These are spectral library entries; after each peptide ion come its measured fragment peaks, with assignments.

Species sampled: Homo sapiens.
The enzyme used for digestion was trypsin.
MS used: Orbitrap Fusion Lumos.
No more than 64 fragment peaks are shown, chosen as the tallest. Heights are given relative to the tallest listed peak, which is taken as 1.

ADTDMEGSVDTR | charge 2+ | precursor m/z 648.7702
116.15 | 0.09
129.10 | 0.14
136.08 | 0.15
141.07 | 0.14
147.11 | 0.15
149.11 | 0.24
149.12 | 0.30
149.15 | 1.00
149.16 | 0.69
175.12 | 0.13 y_1+
187.07 | 0.16 b_2+
198.43 | 0.15
199.50 | 0.15
230.35 | 0.16
250.12 | 0.18
276.17 | 0.41 y_2+
278.11 | 0.33
291.97 | 0.15
407.16 | 0.28
415.18 | 0.21
634.31 | 0.48 y_6+
763.35 | 0.33 y_7+
764.37 | 0.16
894.40 | 0.29 y_8+
931.17 | 0.17
1256.82 | 0.17
Match confidence: high, 99%

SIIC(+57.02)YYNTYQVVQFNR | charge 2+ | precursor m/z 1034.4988
173.13 | 0.36 a_2+
175.12 | 0.11 y_1+
178.19 | 0.07
201.12 | 0.33 b_2+
204.09 | 0.12
212.10 | 0.11
230.11 | 0.04
257.12 | 0.05
272.14 | 0.06 y_2-NH3+
272.17 | 0.06
274.12 | 0.17 int. IC(+57.02)
289.16 | 0.13 y_2+
296.11 | 0.22 int. C(+57.02)Y-CO
314.21 | 0.19 b_3+
324.10 | 0.14 int. C(+57.02)Y
340.16 | 0.19
346.18 | 0.07
357.19 | 0.10
358.17 | 0.14
365.22 | 0.06
375.20 | 0.07
381.25 | 0.06
383.23 | 0.08
436.23 | 0.23 y_3+
437.18 | 0.10
451.19 | 0.05
468.22 | 0.10
474.24 | 0.11 b_4+
479.26 | 0.08
486.23 | 0.09
487.16 | 0.10 int. C(+57.02)YY
564.29 | 0.40 y_4+
654.39 | 0.17
663.36 | 0.36 y_5+
686.92 | 0.09
697.33 | 0.06
762.42 | 0.15 y_6+
782.46 | 0.09
792.46 | 0.06
847.48 | 0.06
890.48 | 0.28 y_7+
964.00 | 0.06
964.48 | 0.10
992.58 | 0.71
1053.54 | 0.35 y_8+
1105.67 | 0.40
1154.59 | 0.31 y_9+
1218.75 | 0.07
1268.63 | 0.57 y_10+
1275.78 | 0.08
1276.75 | 0.06
1372.82 | 0.55
1379.60 | 0.07
1414.67 | 0.15 y_11-NH3+
1431.70 | 0.55 y_11+
1486.88 | 0.09
1563.77 | 0.07
1577.75 | 0.08 y_12-NH3+
1583.92 | 1.00
1594.75 | 0.34 y_12+
1737.76 | 0.09 y_13-NH3+
1754.80 | 0.25 y_13+
1756.81 | 0.16
Match confidence: high, 99%

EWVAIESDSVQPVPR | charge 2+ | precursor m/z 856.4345
155.08 | 0.05
175.12 | 0.06 y_1+
185.09 | 0.03
201.12 | 0.04
212.10 | 0.04
229.12 | 0.05
230.11 | 0.06
268.17 | 0.04
272.17 | 0.07 y_2+
288.13 | 0.05 a_2+
297.19 | 0.07
298.12 | 0.03 b_2-H2O+
316.13 | 0.08 b_2+
325.19 | 0.07 int. VQP
328.19 | 0.06
331.16 | 0.04
383.19 | 0.12
397.19 | 0.09 b_3-H2O+
410.28 | 0.06
411.22 | 0.06
415.20 | 0.05 b_3+
422.20 | 0.04
429.24 | 0.03
440.21 | 0.05
454.27 | 0.04
468.22 | 0.04 b_4-H2O+
468.29 | 0.09 y_4+
482.26 | 0.05
486.24 | 0.05 b_4+
494.26 | 0.04
512.27 | 0.06
539.28 | 0.07
553.30 | 0.03
596.35 | 0.04 y_5+
624.37 | 0.03
640.33 | 0.04 y_12-H2O++
642.36 | 0.23
680.30 | 0.08
743.40 | 0.07
759.38 | 0.04
771.36 | 0.04
782.45 | 0.04 y_7+
838.42 | 0.03
847.93 | 0.03 p-NH3++
892.38 | 0.08
953.54 | 0.72
963.42 | 0.04
984.51 | 0.14 y_9+
1010.55 | 0.05
1036.57 | 0.03
1037.55 | 0.04
1054.59 | 0.28
1060.47 | 1.00
1095.56 | 0.03 y_10-H2O+
1113.55 | 0.24 y_10+
1159.54 | 0.11
1165.63 | 0.04
1182.65 | 0.15
1226.64 | 0.11 y_11+
1274.56 | 0.22
1283.70 | 0.12
1297.68 | 0.14 y_12+
1384.74 | 0.06
1396.73 | 0.06 y_13+
Match confidence: high, 99%